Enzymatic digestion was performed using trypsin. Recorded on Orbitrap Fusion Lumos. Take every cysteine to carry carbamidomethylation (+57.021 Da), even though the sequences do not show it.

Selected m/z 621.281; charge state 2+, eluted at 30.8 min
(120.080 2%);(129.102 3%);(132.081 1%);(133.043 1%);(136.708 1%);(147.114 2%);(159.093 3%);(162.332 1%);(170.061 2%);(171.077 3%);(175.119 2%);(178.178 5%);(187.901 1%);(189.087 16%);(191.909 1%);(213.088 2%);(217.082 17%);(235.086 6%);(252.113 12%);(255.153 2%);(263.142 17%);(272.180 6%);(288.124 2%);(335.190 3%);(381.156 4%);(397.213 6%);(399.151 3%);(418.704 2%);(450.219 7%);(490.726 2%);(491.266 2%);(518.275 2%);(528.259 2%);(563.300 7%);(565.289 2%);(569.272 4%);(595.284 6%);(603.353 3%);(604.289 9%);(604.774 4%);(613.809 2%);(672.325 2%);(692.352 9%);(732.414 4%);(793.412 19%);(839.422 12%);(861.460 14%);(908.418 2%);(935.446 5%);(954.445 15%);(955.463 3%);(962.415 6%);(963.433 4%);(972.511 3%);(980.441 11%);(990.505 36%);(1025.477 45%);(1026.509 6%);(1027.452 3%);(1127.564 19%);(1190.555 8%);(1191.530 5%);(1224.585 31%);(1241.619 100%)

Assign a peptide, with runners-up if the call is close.
SEADFEIDTSK
Match confidence: confident, 99%

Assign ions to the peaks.
* 147.114 = y1
* 335.190 = y3
* 450.219 = y4
* 563.300 = y5
* 692.352 = y6
* 839.422 = y7
* 954.445 = y8
* 1025.477 = y9
* 217.082 = b2
* 288.124 = b3
* 129.102 = y1-18
* 189.087 = a2
* 120.080 = F immonium

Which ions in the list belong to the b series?
b2 and b3.

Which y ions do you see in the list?
y1, y3, y4, y5, y6, y7, y8 and y9.